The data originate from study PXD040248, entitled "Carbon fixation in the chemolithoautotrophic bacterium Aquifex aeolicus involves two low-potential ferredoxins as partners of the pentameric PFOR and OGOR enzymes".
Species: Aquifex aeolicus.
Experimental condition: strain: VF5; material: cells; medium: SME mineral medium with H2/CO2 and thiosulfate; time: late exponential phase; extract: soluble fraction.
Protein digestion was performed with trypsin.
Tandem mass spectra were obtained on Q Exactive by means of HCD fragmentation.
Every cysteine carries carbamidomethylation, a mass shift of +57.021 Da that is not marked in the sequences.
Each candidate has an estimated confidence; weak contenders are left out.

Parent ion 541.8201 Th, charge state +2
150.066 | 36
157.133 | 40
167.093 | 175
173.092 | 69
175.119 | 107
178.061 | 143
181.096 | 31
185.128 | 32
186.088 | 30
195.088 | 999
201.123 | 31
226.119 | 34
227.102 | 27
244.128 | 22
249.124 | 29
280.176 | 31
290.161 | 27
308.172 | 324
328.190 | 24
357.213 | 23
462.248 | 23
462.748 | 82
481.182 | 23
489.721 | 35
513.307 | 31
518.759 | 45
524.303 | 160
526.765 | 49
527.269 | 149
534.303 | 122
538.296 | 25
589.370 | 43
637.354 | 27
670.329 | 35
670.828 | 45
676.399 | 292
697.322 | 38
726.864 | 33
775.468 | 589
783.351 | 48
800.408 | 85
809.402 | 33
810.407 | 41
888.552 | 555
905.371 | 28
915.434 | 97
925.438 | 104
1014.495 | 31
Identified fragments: 175.119 = y1 +R | 589.370 = y5 | 676.399 = y6 +S | 775.468 = y7 +V | 888.552 = y8 +I | 513.307 = y9²⁺ +H | 195.088 = b2 +GH | 308.172 = b3 +I | 290.161 = b3-H2O | 167.093 = a2 | 280.176 = a3
First choice: GHIVSSTLIR, near certain, 99%
Mods: none
Monoisotopic mass: 1081.6244 Da
Bond coverage: 6 of 9
Precursor neutral mass: 1081.626 Da